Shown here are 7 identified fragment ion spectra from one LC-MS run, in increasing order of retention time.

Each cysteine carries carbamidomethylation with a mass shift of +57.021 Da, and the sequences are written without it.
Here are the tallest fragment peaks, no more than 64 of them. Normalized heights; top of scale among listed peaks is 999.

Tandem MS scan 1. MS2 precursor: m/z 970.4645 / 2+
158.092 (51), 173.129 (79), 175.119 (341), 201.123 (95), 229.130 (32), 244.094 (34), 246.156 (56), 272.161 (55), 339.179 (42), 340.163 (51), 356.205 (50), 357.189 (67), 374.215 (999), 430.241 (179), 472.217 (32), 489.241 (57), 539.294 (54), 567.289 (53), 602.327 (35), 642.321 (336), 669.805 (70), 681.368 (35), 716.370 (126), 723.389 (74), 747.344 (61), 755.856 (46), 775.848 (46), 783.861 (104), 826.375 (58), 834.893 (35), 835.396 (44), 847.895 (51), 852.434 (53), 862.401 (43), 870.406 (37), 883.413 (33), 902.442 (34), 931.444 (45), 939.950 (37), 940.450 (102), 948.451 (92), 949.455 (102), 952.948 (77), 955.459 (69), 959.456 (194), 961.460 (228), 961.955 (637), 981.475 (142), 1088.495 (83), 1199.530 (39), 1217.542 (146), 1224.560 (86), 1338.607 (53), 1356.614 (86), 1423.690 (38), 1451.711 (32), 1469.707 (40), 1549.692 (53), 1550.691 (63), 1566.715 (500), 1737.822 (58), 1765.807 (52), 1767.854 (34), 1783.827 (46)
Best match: SLATGHREEGGENLDQAR
Posterior probability: 0.99
Could also be: -
Mods: none
Cleavages seen: 14 of 17
Species: Homo sapiens
Ions assigned: y1-NH3 at 158.092, a2 at 173.129, y1 at 175.119, b2 at 201.123, y2-NH3 at 229.130, int. EN at 244.094, y2 at 246.156, b3 at 272.161, y3-H2O at 356.205, y3-NH3 at 357.189, y3 at 374.215, y4-NH3 at 472.217, y4 at 489.241, a6 at 539.294, b6 at 567.289, y5 at 602.327, b13^2+ at 669.805, y6 at 716.370, b7 at 723.389, y13-NH3^2+ at 747.344, y13^2+ at 755.856, y14-NH3^2+ at 775.848, b15^2+ at 783.861, y15-NH3^2+ at 826.375, y15^2+ at 834.893, y15^2+ iso1 at 835.396, b16^2+ at 847.895, b8 at 852.434, y16^2+ at 870.406, b17^2+ at 883.413, y8 at 902.442, y9 at 959.456, p-H2O^2+ at 961.460, p-NH3^2+ at 961.955, b9 at 981.475, y10 at 1088.495, y11-H2O at 1199.530, y11 at 1217.542, b12 at 1224.560, b13 at 1338.607, y12-NH3 at 1356.614, b15-NH3 at 1549.692, y14-NH3 at 1550.691, b15 at 1566.715, a17 at 1737.822, b17 at 1765.807

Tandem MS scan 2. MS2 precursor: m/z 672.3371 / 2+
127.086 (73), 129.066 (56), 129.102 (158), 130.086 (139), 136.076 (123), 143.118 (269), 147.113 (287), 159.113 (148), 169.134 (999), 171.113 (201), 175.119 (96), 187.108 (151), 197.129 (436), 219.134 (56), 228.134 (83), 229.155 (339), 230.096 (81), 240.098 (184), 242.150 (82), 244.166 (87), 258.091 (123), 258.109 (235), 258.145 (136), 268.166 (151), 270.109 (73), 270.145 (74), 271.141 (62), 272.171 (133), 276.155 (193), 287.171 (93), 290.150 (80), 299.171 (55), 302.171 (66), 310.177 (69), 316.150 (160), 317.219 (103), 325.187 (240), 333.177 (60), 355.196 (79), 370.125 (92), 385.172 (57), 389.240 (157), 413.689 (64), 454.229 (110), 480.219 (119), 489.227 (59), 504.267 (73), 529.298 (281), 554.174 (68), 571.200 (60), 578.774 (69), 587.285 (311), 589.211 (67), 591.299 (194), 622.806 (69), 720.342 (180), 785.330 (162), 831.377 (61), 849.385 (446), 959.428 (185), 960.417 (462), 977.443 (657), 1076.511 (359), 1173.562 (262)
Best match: VAPVQEESDLEK
Posterior probability: 0.99
Could also be: -
Mods: none
Cleavages seen: 11 of 11
Species: Homo sapiens
Ions assigned: y1-H2O at 129.102, y1-NH3 at 130.086, a2 at 143.118, y1 at 147.113, int. PV-CO at 169.134, b2 at 171.113, int. PV at 197.129, int. VQ at 228.134, int. QE-H2O at 240.098, int. QE at 258.109, y2-H2O at 258.145, b3 at 268.166, y2 at 276.155, int. SDL at 316.150, int. PVQ at 325.187, y3 at 389.240, int. PVQE at 454.229, y8-H2O^2+ at 480.219, y8^2+ at 489.227, y4 at 504.267, y10-NH3^2+ at 578.774, y10^2+ at 587.285, y5 at 591.299, y11^2+ at 622.806, y6 at 720.342, y7-H2O at 831.377, y7 at 849.385, y8-H2O at 959.428, y8-NH3 at 960.417, y8 at 977.443, y9 at 1076.511, y10 at 1173.562

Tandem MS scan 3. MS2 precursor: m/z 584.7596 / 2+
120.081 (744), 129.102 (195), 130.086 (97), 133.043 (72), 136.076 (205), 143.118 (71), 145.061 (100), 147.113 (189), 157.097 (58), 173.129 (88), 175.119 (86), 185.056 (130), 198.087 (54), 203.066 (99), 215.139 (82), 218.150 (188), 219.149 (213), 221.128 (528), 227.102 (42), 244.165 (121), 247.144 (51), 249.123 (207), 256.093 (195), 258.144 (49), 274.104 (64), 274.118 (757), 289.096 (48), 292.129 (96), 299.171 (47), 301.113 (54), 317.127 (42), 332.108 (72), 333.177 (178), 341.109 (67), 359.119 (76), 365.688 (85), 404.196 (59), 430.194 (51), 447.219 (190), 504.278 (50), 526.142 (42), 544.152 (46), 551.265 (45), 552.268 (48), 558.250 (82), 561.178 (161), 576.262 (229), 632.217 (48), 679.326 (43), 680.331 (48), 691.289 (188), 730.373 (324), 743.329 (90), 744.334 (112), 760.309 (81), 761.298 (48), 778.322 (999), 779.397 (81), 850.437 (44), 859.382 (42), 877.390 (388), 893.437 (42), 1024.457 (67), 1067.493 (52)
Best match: (carb)-TFVSDENDAK
Posterior probability: 0.99
Could also be: -
Mods: carbamylation on the N-terminus
Cleavages seen: 9 of 9
Ions assigned: F immonium at 120.081, y1-H2O at 129.102, y1-NH3 at 130.086, b1 at 145.061, y1 at 147.113, int. SD-H2O at 185.056, int. SD at 203.066, y2 at 218.150, int. FV-CO at 219.149, int. FV at 247.144, b2-H2O at 274.118, b2 at 292.129, int. NDA at 301.113, int. SDE at 332.108, y3 at 333.177, int. DEN-H2O at 341.109, int. DEN at 359.119, y4-NH3 at 430.194, y4 at 447.219, y5-H2O at 558.250, y5 at 576.262, y6 at 691.289, y7-H2O at 760.309, y7-NH3 at 761.298, y7 at 778.322, y8-H2O at 859.382, y8 at 877.390, y9 at 1024.457

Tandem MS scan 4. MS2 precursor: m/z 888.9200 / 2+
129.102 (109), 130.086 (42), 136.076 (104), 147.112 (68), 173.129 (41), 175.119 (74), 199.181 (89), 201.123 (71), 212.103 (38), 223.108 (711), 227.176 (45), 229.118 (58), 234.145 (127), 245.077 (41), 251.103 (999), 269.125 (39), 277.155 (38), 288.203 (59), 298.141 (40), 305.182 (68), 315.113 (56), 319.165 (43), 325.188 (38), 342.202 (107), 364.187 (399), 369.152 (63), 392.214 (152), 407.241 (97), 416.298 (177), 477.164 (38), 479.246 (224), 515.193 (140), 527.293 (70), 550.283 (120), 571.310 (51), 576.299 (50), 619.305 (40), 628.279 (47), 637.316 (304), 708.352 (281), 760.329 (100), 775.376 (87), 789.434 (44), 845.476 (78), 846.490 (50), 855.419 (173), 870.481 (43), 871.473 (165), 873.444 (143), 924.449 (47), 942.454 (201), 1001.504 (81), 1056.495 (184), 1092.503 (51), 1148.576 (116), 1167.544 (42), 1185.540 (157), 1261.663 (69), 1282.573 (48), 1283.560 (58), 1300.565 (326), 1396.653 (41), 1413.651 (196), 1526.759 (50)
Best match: SYLLDENSFASASSASK
Posterior probability: 0.99
Could also be: -
Mods: none
Cleavages seen: 15 of 16
Species: Homo sapiens
Ions assigned: y1-H2O at 129.102, y1-NH3 at 130.086, Y immonium at 136.076, y1 at 147.112, int. LL-CO at 199.181, int. LD-CO at 201.123, a2 at 223.108, int. LL at 227.176, int. LD at 229.118, y2 at 234.145, int. DE at 245.077, b2 at 251.103, int. YL at 277.155, y3 at 305.182, int. LLD at 342.202, b3 at 364.187, y4 at 392.214, y5 at 479.246, y6 at 550.283, y7-H2O at 619.305, y7 at 637.316, y8 at 708.352, y9 at 855.419, y10-H2O at 924.449, y10 at 942.454, y11 at 1056.495, y12 at 1185.540, y13 at 1300.565, y14 at 1413.651

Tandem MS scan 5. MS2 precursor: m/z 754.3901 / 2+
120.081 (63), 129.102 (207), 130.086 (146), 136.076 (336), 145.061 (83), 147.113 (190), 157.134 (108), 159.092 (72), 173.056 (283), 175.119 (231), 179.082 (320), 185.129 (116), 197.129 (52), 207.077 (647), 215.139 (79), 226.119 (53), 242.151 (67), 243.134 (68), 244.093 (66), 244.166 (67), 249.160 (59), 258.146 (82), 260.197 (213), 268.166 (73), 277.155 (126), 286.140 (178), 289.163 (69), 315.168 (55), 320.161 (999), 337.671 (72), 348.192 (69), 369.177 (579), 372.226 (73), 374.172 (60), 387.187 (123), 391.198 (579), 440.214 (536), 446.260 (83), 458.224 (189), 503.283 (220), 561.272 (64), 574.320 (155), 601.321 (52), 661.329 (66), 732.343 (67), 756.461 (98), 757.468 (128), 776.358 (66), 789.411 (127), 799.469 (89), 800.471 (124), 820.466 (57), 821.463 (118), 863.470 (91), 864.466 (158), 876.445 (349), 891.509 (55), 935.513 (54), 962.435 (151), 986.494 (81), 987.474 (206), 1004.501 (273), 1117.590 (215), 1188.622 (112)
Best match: (carb)-YLAIQSSQAGGELK
Posterior probability: 0.99
Could also be: -
Mods: carbamylation on the N-terminus
Cleavages seen: 11 of 13
Species: Homo sapiens
Ions assigned: y1-H2O at 129.102, y1-NH3 at 130.086, Y immonium at 136.076, y1 at 147.113, int. LA-CO at 157.134, a1 at 179.082, int. LA at 185.129, b1 at 207.077, int. EL-CO at 215.139, int. IQ at 242.151, int. EL at 243.134, int. GGE at 244.093, y2 at 260.197, b2 at 320.161, b3 at 391.198, y4 at 446.260, y5 at 503.283, y6 at 574.320, y8 at 789.411, y9 at 876.445, y10-H2O at 986.494, y10 at 1004.501, y11 at 1117.590, y12 at 1188.622

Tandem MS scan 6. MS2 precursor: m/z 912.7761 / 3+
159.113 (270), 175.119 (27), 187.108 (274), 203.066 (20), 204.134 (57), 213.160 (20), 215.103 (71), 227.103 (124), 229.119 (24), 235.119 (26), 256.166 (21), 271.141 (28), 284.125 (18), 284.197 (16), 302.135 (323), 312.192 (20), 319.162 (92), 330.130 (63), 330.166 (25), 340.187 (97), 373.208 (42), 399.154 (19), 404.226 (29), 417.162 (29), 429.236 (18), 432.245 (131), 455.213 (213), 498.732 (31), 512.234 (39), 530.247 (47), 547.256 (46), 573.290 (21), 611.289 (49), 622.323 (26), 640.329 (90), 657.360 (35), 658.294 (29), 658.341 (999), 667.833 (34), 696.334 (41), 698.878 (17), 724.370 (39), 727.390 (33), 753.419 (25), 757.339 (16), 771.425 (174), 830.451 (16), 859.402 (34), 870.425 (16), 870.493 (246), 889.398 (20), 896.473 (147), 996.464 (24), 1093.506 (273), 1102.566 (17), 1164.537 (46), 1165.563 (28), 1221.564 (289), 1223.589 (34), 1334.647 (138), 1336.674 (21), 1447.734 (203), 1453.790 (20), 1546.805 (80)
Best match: SVDVDSNGSTDLVLIGAPHYYEQTR
Posterior probability: 0.98
Could also be: -
Mods: none
Cleavages seen: 14 of 24
Species: Homo sapiens
Ions assigned: a2 at 159.113, y1 at 175.119, b2 at 187.108, int. DS at 203.066, int. LV at 213.160, int. VD at 215.103, int. DL at 229.119, int. PH at 235.119, b3-H2O at 284.125, int. LIG at 284.197, b3 at 302.135, int. DVD at 330.130, int. TDL at 330.166, y3 at 404.226, int. DVDS at 417.162, int. TDLV at 429.236, y7^2+ at 498.732, y8^2+ at 547.256, y10^2+ at 611.289, y11^2+ at 667.833, y5 at 696.334, y12^2+ at 724.370, y14^2+ at 830.451, y6 at 859.402, y7 at 996.464, y8 at 1093.506, y9 at 1164.537, y10 at 1221.564, y11 at 1334.647, y12 at 1447.734, y13 at 1546.805

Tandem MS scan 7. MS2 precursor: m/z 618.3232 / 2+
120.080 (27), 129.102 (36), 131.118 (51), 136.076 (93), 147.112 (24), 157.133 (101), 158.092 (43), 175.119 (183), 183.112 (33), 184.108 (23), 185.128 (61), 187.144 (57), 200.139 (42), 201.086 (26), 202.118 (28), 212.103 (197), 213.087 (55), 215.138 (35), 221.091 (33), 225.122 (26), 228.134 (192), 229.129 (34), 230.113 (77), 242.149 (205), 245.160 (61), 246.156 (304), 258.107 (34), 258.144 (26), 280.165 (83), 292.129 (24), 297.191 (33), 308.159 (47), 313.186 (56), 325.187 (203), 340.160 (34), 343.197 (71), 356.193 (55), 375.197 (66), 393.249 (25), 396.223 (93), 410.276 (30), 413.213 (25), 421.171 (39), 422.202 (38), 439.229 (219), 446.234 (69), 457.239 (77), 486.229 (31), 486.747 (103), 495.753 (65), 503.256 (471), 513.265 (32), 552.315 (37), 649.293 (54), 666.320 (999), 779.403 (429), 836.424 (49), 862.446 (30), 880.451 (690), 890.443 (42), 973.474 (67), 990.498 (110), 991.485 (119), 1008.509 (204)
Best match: (carb)-ALQTIYGAEAR
Posterior probability: 0.99
Could also be: -
Mods: carbamylation on the N-terminus
Cleavages seen: 9 of 10
Species: Homo sapiens
Ions assigned: Y immonium at 136.076, y1-NH3 at 158.092, y1 at 175.119, int. TI-CO at 187.144, a2 at 200.139, int. AE at 201.086, int. QT-CO at 202.118, int. QT-H2O at 212.103, int. TI at 215.138, int. YG at 221.091, b2 at 228.134, y2-NH3 at 229.129, int. QT at 230.113, int. LQ at 242.149, y2 at 246.156, int. GAE at 258.107, int. YGA at 292.129, int. LQT-H2O at 325.187, int. LQT at 343.197, b3 at 356.193, y3 at 375.197, int. YGAE at 421.171, b4-H2O at 439.229, y4 at 446.234, b4 at 457.239, y5-NH3 at 486.229, y9-H2O^2+ at 495.753, y5 at 503.256, b5-H2O at 552.315, y6-NH3 at 649.293, y6 at 666.320, y7 at 779.403, y8-H2O at 862.446, y8 at 880.451, y9-NH3 at 991.485, y9 at 1008.509

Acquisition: The sample was prepared from Homo sapiens. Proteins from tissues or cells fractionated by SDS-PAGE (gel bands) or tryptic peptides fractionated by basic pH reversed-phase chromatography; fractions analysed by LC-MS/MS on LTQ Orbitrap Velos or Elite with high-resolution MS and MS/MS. Sample conditions: clinical group: histologically normal; time: adult; material: monocytes; extract: basic reversed-phase peptide fractionation; method: basic reversed-phase fractionation, LTQ Orbitrap Elite; fraction: 09. The data were collected using HCD fragmentation.